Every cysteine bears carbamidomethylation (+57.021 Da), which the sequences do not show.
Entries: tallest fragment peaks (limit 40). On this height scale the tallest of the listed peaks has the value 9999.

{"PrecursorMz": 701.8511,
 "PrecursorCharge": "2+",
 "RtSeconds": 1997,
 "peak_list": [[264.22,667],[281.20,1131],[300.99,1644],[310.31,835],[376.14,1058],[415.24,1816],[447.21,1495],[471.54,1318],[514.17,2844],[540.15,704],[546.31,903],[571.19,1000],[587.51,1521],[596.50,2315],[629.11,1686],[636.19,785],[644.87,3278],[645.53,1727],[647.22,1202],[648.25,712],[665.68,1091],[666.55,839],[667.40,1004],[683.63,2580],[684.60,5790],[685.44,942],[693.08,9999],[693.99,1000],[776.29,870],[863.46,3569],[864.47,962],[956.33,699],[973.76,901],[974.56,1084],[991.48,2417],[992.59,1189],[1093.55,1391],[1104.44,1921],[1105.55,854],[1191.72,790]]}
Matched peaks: y3 at 447.21, y4 at 546.31, y5 at 647.22, y6 at 776.29, y7 at 863.46, y8 at 991.48, y9 at 1104.44, y10 at 1191.72, y10 2+ at 596.50, y11 2+ at 644.87, b5 at 540.15, b9 at 956.33, b10 at 1093.55, b3-H2O at 281.20, precursor-H2O 2+ at 693.08, y7 isotope at 864.47, y8 isotope at 992.59, y9 isotope at 1105.55
Rank 1: NPSLQSETVHYK (prob. 0.99)
Share of listed intensity explained: 52%; Bond coverage: 10 of 11; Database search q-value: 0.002; Organism: Mus musculus; Precursor neutral mass: 1401.688 Da; Stretches of unproven order: Y11-K12

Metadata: organism=Mus musculus. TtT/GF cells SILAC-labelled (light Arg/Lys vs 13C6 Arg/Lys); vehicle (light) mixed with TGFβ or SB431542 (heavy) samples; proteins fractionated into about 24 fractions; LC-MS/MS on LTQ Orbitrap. The digest was prepared with trypsin. These spectra were measured on LTQ Orbitrap. Fragment masses are of low resolution, good to about 0.5 m/z.